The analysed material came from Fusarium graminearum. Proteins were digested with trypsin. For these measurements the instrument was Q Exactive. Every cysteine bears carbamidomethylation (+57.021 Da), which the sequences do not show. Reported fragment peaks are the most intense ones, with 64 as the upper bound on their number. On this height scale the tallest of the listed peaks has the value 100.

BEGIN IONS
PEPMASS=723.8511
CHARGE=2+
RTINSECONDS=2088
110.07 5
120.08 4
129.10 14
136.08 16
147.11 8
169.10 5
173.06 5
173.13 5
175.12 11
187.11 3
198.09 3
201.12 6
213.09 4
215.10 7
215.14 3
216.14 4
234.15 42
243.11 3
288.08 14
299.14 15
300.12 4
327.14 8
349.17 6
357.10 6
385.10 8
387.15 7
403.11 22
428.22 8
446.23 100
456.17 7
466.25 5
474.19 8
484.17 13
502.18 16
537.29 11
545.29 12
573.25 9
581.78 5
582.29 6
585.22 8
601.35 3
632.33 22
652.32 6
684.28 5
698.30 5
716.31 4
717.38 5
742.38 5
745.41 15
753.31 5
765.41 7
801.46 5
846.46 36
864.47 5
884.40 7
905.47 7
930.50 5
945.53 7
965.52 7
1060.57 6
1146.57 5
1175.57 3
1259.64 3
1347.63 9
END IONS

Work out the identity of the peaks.
y1 +K 147.11 | y2 +S 234.15 | y3 +D 349.17 | y4 +P 446.23 | y5 +V 545.29 | y6 +S 632.33 | y7 +L 745.41 | y8 +T 846.46 | y9 +V 945.53 | y11 +DD 1175.57 | y13 +N(deam)G 1347.63 | b2 +VN(deam) 215.10 | b4 +GD 387.15 | b5 +D 502.18 | y1-H2O 129.10 | y2-H2O 216.14 | y4-H2O 428.22 | b5-H2O 484.17 | b7-H2O 684.28 | b9-H2O 884.40 | a2 187.11 | a5 474.19 | internal N(deam)G 173.06 | internal VT-CO 173.13 | internal VT 201.12 | internal PD 213.09 | internal TL 215.14 | internal N(deam)GD 288.08 | internal PDS 300.12 | internal N(deam)GDD 403.11

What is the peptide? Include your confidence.
1. VN(deam)GDDVTLSVPDSK (99%)